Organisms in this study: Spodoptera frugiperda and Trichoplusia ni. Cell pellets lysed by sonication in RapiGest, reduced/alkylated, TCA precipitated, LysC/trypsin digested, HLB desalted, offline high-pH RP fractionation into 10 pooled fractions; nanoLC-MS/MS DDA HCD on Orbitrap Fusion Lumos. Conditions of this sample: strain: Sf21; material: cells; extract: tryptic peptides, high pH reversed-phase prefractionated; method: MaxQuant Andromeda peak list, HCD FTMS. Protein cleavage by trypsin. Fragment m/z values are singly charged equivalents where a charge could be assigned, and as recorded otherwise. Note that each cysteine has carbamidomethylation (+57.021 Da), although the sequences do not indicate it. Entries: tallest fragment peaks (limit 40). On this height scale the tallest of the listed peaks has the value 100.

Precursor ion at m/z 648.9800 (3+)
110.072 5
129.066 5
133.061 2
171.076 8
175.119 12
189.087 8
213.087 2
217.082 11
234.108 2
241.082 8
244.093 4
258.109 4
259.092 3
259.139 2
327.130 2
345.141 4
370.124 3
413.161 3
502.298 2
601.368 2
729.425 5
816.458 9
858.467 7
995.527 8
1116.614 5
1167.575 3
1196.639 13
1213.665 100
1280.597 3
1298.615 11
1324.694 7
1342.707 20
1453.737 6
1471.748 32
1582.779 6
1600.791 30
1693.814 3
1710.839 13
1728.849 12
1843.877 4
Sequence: TDQEEEPGSRPSSVVATR - 99%
Calculated mass: 1943.9185 Da; Error: -0.1 ppm; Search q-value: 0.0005; Source protein: Kinesin-related protein 4 (LOC118263352, A0A9R0F4D2); Position in protein: 2652-2669; Protein's organism: Spodoptera frugiperda; Precursor neutral mass: 1943.918 Da; Order taken from the database: G8-R10, P11-T17
Ion assignments:
  175.119 y1
  189.087 a2
  217.082 b2
  241.082 internal EE-H2O
  244.093 internal DQ
  258.109 internal QE
  259.092 internal EE
  259.139 y2-NH3
  327.130 b3-H2O
  345.141 b3
  816.458 y8
  1116.614 y11
  1196.639 y12-NH3
  1213.665 y12
  1324.694 y13-H2O
  1342.707 y13
  1453.737 y14-H2O
  1471.748 y14
  1582.779 y15-H2O
  1600.791 y15
  1710.839 y16-H2O
  1728.849 y16
  1843.877 y17